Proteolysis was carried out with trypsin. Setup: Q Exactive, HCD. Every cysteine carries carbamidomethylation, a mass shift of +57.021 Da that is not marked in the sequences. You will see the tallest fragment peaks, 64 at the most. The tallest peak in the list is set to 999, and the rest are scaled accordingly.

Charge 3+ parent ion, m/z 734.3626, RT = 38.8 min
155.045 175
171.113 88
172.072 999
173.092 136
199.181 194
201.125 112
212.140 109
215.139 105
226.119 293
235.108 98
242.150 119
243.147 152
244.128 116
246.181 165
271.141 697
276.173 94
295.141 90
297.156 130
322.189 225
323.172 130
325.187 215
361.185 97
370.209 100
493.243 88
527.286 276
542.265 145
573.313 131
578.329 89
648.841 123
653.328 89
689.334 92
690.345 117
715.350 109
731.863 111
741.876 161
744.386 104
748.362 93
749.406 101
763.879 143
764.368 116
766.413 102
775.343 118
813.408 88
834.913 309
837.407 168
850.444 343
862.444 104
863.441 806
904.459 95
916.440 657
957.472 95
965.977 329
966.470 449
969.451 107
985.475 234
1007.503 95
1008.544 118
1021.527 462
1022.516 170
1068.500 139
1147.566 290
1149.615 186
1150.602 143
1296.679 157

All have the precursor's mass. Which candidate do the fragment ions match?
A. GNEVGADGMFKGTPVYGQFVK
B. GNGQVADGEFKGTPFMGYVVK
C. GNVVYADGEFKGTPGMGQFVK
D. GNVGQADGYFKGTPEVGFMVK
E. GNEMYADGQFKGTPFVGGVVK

C (GNVVYADGEFKGTPGMGQFVK). Matched b and y ions stand at 4 for A, 2 for B, 14 for C, 4 for D and 2 for E.

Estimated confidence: almost certain
Fragment annotation:
- b2, 172.072
- y8, 863.441
- b3, 271.141
- y17++, 916.440
- y10, 1021.527
- y18++, 965.977
- y16++, 834.913
- y11, 1149.615
- b2-NH3, 155.045
- y2, 246.181
- y14++, 741.876
- y12, 1296.679
- a3, 243.147
- y12++, 648.841
- b19-H2O++, 969.451
- b4, 370.209
- int YA, 235.108
- y18-NH3++, 957.472
- int FK, 276.173
- y5, 578.329